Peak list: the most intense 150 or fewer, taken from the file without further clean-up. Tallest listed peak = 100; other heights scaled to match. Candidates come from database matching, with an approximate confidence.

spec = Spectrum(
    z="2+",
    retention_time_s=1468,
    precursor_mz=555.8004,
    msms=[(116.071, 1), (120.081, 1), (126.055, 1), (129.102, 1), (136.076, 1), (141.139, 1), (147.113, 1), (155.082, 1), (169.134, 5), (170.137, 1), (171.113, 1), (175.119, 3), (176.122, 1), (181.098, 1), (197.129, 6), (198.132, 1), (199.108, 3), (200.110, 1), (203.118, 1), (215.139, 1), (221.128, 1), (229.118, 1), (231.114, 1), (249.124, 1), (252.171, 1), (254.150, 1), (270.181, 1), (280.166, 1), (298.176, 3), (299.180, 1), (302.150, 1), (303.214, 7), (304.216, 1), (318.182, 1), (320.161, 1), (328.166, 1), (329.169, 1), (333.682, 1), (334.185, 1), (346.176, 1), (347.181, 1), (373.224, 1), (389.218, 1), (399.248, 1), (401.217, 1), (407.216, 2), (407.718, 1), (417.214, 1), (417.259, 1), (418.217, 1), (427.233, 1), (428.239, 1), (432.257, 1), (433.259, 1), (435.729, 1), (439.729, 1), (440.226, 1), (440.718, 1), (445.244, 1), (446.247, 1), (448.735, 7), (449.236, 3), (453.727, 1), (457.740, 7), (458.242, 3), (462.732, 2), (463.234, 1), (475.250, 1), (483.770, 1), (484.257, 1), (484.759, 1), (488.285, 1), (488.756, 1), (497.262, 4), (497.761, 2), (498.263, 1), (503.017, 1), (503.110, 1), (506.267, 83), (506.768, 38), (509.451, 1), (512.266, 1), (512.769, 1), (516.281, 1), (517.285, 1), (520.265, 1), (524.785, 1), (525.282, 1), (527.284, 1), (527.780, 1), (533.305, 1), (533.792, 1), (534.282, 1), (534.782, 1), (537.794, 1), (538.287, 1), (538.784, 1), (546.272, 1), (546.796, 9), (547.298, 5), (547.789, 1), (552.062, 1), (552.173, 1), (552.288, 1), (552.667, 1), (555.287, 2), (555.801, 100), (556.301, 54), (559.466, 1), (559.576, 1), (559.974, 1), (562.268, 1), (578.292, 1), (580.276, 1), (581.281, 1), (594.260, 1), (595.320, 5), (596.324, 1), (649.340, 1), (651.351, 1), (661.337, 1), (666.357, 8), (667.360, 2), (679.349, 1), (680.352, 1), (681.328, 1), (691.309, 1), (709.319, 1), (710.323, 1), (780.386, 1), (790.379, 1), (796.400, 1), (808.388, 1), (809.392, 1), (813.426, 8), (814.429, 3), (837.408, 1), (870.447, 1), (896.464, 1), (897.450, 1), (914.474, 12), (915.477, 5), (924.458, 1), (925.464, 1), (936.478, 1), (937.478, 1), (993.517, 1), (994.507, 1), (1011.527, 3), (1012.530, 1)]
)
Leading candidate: VPTFAYEKR (99%)
Calculated mass: 1109.5869 Da | Intensity explained: 96% | Residues the ladder does not order: none
Assignments:
  120.081 immonium F
  136.076 immonium Y
  169.134 a2+
  170.137 a2+ 13C
  171.113 int(PT-CO)
  175.119 y1+
  176.122 y1+ 13C
  181.098 int(PT-H2O)
  197.129 b2+
  198.132 b2+ 13C
  199.108 int(PT)
  200.110 int(PT) 13C
  221.128 int(TF-CO)
  231.114 int(TF-H2O)
  249.124 int(TF)
  270.181 a3+
  280.166 b3-H2O+
  298.176 b3+
  299.180 b3+ 13C
  302.150 int(TFA-H2O)
  303.214 y2+
  304.216 y2+ 13C
  320.161 int(TFA)
  328.166 int(PTF-H2O)
  329.169 int(PTF-H2O) 13C
  333.682 y5++
  334.185 y5++ 13C
  346.176 int(PTF)
  347.181 int(PTF) 13C
  407.216 y6++
  407.718 y6++ 13C
  417.214 int(PTFA)
  418.217 int(PTFA) 13C
  427.233 b4-H2O+
  428.239 b4-H2O+ 13C
  432.257 y3+
  433.259 y3+ 13C
  445.244 b4+
  446.247 b4+ 13C
  448.735 y7-H2O++
  449.236 y7-H2O++ 13C
  457.740 y7++
  458.242 y7++ 13C
  488.285 a5+
  497.262 y8-H2O++
  497.761 y8-H2O++ 13C
  498.263 y8-H2O++ 13C2
  506.267 y8++
  506.768 y8++ 13C
  516.281 b5+
  517.285 b5+ 13C
  546.796 precursor-H2O++
  547.298 precursor-H2O++ 13C
  555.801 precursor++
  556.301 precursor++ 13C
  578.292 y4-NH3+
  580.276 int(PTFAY)
  581.281 int(PTFAY) 13C
  595.320 y4+
  596.324 y4+ 13C
  651.351 a6+
  661.337 b6-H2O+
  666.357 y5+
  667.360 y5+ 13C
  679.349 b6+
  680.352 b6+ 13C
  709.319 int(PTFAYE)
  710.323 int(PTFAYE) 13C
  790.379 b7-H2O+
  796.400 y6-NH3+
  808.388 b7+
  809.392 b7+ 13C
  813.426 y6+
  814.429 y6+ 13C
  896.464 y7-H2O+
  897.450 y7-NH3+
  914.474 y7+
  915.477 y7+ 13C
  936.478 b8+
  937.478 b8+ 13C
  993.517 y8-H2O+
  994.507 y8-NH3+
  1011.527 y8+
  1012.530 y8+ 13C

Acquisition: Experimental condition: run type: standard. Fragmented by HCD. The sample consists of synthetic peptides.